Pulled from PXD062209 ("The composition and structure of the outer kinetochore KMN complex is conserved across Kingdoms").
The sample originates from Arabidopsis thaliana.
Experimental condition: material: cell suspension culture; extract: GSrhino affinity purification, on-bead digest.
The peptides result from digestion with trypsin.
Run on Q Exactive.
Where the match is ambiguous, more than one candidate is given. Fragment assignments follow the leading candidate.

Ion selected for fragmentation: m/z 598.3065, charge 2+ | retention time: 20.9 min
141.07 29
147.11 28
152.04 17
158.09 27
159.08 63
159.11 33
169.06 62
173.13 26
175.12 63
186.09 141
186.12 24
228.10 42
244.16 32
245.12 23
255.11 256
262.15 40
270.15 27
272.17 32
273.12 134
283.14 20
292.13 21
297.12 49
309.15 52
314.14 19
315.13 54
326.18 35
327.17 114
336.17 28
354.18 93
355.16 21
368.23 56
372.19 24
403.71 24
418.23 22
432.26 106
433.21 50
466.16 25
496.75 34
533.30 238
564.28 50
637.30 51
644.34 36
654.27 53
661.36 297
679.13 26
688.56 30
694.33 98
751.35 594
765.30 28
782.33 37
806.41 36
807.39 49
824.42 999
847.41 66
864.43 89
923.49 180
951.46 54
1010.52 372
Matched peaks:
175.12: y1
262.15: y2
432.26: y4
533.30: y5
661.36: y6
824.42: y7
923.49: y8
1010.52: y9
186.09: b2
273.12: b3
372.19: b4
806.41: y7-H2O
807.39: y7-NH3
403.71: y7-H2O^2
169.06: b2-NH3
255.11: b3-H2O
354.18: b4-H2O
355.16: b4-NH3
158.09: a2
245.12: a3
141.07: int(TG-H2O)
159.08: int(TG)
292.13: int(YQ)
Proposed peptide: ANSVYQTGLSR (secure)
Elemental formula: C50H82N16O18; Calculated monoisotopic mass: 1194.5993 Da; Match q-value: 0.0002; Precursor neutral mass: 1194.598 Da